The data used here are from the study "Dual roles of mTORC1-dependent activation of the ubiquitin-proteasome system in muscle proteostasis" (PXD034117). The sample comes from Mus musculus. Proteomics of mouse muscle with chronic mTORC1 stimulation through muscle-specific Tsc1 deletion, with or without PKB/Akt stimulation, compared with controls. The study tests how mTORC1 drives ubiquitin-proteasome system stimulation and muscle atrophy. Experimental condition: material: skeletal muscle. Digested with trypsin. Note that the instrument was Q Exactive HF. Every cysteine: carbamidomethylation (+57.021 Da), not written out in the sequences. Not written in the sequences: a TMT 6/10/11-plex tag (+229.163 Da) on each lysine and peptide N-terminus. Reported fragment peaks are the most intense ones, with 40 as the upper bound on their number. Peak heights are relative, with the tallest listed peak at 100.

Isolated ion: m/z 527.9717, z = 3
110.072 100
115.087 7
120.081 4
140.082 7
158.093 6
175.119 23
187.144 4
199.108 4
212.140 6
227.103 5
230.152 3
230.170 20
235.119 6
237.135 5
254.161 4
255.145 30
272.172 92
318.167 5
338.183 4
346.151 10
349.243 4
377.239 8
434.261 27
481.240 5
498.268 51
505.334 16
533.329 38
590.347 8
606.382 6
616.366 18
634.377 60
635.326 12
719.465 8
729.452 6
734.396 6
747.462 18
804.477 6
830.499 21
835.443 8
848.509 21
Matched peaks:
- y1, 175.119
- y2, 272.172
- y4, 498.268
- y5, 635.326
- y5 2+, 318.167
- y6, 734.396
- y7, 835.443
- b1, 377.239
- b2, 434.261
- b3, 533.329
- b4, 634.377
- b5, 747.462
- b6, 848.509
- y1-NH3, 158.093
- y2-H2O, 254.161
- y2-NH3, 255.145
- y4-NH3, 481.240
- b4-H2O, 616.366
- b5-H2O, 729.452
- b6-H2O, 830.499
- a1, 349.243
- a3, 505.334
- a4, 606.382
- a5, 719.465
- internal PE-CO, 199.108
- internal PE, 227.103
- internal HP, 235.119
- internal VH, 237.135
- internal TVH, 338.183
- imm. H, 110.072
- imm. F, 120.081
- tag ion, 230.170
Hits: {"FGVTITVHPEPR": "99%"}
Modified residues: only the fixed ones
Formula: C70[13C]4H117N18[15N]O19
Precursor mass error: +3.5 ppm
Share of listed intensity explained: 93%
Backbone bonds with an ion: 10 of 11
Protein's organism: Mus musculus
Neutral mass: 1580.893 Da
Stretches of unproven order: P9-E10